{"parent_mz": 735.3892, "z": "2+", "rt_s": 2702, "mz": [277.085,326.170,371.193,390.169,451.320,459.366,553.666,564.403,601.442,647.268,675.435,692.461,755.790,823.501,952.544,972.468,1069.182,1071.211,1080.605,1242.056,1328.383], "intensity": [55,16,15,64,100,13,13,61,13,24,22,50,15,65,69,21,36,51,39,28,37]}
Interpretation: M(+15.99)ELQEMQLK(+304.21)
Probability correct: 50%
Other contenders: M(+15.99)EIQEMQLK(+304.21) - 50%
Measured neutral mass: 1468.764 Da
Peak labels, assuming the first: 451.320 (y1); 564.403 (y2); 692.461 (y3); 823.501 (y4); 952.544 (y5); 1080.605 (y6); 277.085 (b2); 390.169 (b3); 647.268 (b5); 675.435 (y3-NH3); 326.170 (b3-CH4SO); 371.193 (internal ELQ)

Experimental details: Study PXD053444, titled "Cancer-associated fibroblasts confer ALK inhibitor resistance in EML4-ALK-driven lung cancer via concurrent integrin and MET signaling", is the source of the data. The origin of the sample is Homo sapiens. Protease used: trypsin. The mass spectrometer used for acquisition was Q Exactive.